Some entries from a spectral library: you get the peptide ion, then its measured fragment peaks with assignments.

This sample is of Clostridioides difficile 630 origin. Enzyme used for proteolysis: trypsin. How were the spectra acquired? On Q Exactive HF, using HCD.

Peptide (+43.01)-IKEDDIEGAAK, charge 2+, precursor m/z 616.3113
[102.055, 1.3] (immonium E)
[105.268, 1.8]
[120.081, 6.7]
[129.103, 100.0] (a1)
[129.112, 1.8]
[130.087, 8.7] (y1-17)
[136.076, 16.7]
[143.082, 2.1] (int(AA))
[147.113, 13.1] (y1)
[183.149, 3.3]
[191.085, 1.1]
[200.139, 2.0] (y2-18)
[211.241, 1.4]
[218.150, 8.2] (y2)
[233.164, 1.3]
[240.134, 3.0]
[242.186, 7.9]
[251.102, 2.5]
[268.165, 4.4] (b2-17)
[279.079, 11.6]
[286.139, 3.2]
[289.188, 2.5] (y3)
[346.208, 12.8] (y4)
[353.220, 1.1]
[360.104, 1.1] (int(EDD))
[371.230, 4.1]
[379.199, 1.0]
[397.207, 1.3] (b3-17)
[475.253, 7.7] (y5)
[504.719, 1.1]
[529.754, 7.2] (y10-17^2)
[538.268, 29.8] (y10^2)
[538.360, 1.2]
[569.237, 1.1]
[584.224, 1.0]
[588.335, 8.3] (y6)
[594.809, 10.0]
[601.277, 2.3]
[607.799, 3.3] (precursor-17^2)
[627.261, 2.7] (b5-17)
[703.361, 6.6] (y7)
[730.308, 2.9]
[778.373, 1.3]
[787.353, 1.2]
[818.389, 20.0] (y8)
[858.382, 2.9]
[929.423, 9.4] (y9-18)
[947.433, 49.4] (y9)
[1021.483, 3.2]
[1075.530, 7.0] (y10)
How sure: 90%

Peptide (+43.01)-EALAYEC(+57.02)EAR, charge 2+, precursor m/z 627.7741
[102.056, 17.2] (immonium E)
[110.071, 1.3]
[127.050, 1.9]
[129.103, 4.3]
[136.076, 9.0] (immonium Y)
[144.078, 1.7]
[145.061, 13.4] (a1)
[147.113, 1.9]
[157.134, 7.6] (int(AL-28))
[158.093, 1.4] (y1-17)
[169.097, 1.7]
[171.150, 1.6]
[172.072, 4.1]
[173.056, 76.9] (b1)
[173.070, 1.4]
[173.092, 1.5] (int(EA-28))
[175.119, 13.0] (y1)
[183.077, 1.2] (int(EA-18))
[185.128, 7.6] (int(AL))
[185.165, 1.7]
[201.087, 3.4] (int(EA))
[207.113, 3.8]
[209.056, 1.1]
[209.949, 5.5]
[209.974, 2.8]
[215.114, 5.3]
[216.097, 1.3] (a2)
[226.083, 1.7] (b2-18)
[243.109, 4.9]
[244.064, 1.4]
[244.093, 100.0] (b2)
[246.156, 17.9] (y2)
[246.184, 1.4]
[256.166, 1.7] (int(ALA))
[260.196, 2.0]
[262.085, 1.3] (int(EC(+57.02)-28))
[268.164, 5.2]
[272.070, 1.2] (int(EC(+57.02)-18))
[290.079, 3.4] (int(EC(+57.02)))
[293.112, 2.2] (int(YE))
[305.965, 1.2]
[311.171, 1.2]
[329.183, 7.7] (a3)
[339.165, 2.0] (b3-18)
[340.156, 1.6]
[353.256, 1.4]
[357.177, 31.9] (b3)
[360.269, 1.2]
[375.201, 1.9] (y3)
[381.255, 1.1]
[382.251, 2.2]
[428.217, 7.8] (b4)
[518.206, 4.1] (y4-17)
[535.229, 21.0] (y4)
[587.342, 4.1]
[646.260, 4.2] (y5-18)
[664.273, 27.8] (y5)
[791.319, 1.3]
[810.320, 1.4]
[827.336, 83.3] (y6)
[881.343, 1.8] (y7-17)
[898.373, 86.2] (y7)
[1011.460, 12.5] (y8)
[1082.494, 16.0] (y9)
How sure: 90%